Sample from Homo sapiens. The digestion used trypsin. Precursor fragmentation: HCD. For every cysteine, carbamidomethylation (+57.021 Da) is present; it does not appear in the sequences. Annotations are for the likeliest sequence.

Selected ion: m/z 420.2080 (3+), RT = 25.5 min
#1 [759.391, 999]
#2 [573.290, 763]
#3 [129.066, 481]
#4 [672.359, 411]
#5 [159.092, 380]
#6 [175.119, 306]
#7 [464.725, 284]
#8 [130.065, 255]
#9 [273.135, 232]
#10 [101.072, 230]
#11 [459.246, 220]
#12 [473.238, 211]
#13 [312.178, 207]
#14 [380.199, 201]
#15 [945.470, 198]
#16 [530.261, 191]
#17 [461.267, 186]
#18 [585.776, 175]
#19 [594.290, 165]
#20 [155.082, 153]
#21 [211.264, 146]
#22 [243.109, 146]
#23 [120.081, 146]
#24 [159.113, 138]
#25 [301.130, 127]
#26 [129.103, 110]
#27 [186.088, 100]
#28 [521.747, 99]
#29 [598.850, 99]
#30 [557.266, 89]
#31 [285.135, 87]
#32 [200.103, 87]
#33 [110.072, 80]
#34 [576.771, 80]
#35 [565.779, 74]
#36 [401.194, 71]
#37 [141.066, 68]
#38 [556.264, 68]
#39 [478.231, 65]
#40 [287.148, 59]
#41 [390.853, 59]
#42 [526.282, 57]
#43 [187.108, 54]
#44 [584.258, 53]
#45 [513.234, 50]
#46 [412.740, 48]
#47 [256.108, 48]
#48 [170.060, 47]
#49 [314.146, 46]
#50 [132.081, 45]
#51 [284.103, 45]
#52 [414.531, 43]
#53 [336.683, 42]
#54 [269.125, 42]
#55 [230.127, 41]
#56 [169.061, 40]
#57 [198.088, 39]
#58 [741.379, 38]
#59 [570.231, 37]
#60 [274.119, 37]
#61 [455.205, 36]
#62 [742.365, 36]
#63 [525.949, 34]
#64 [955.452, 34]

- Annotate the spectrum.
  175.119 -> y1+ +R | 312.178 -> y2+ +H | 459.246 -> y3+ +F | 230.127 -> y3++ | 573.290 -> y4+ +N | 287.148 -> y4++ | 672.359 -> y5+ +V | 336.683 -> y5++ | 759.391 -> y6+ +S | 380.199 -> y6++ | 945.470 -> y7+ +W | 473.238 -> y7++ | 530.261 -> y8++ +N | 565.779 -> y9++ +A | 594.290 -> y10++ +G | 129.066 -> b2+ +AG | 200.103 -> b3+ +A | 314.146 -> b4+ +N | 556.264 -> y4-NH3+ | 741.379 -> y6-H2O+ | 742.365 -> y6-NH3+ | 464.725 -> y7-NH3++ | 521.747 -> y8-NH3++ | 557.266 -> y9-NH3++ | 585.776 -> y10-NH3++ | 570.231 -> b6-NH3+ | 101.072 -> a2+ | 414.531 -> parent-NH3+++ | 159.113 -> internal SV-CO | 186.088 -> internal AN | 187.108 -> internal SV | 243.109 -> internal GAN | 256.108 -> internal WS-H2O | 273.135 -> internal NW-CO | 274.119 -> internal WS | 285.135 -> internal FH | 301.130 -> internal NW | 110.072 -> imm H | 120.081 -> imm F | 159.092 -> imm W

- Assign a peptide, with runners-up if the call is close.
    AGANWSVNFHR: 99%

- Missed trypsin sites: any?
  None were missed.

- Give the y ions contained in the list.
  y1, y2, y3, y4, y5, y6, y7, y8, y9 and y10.

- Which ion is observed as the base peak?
  The peak at m/z 759.391 is y6+: the last 6 residues (SVNFHR), charge 1+.

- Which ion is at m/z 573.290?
  m/z 573.290 corresponds to y4+, i.e. the last 4 residues (NFHR), charge 1+.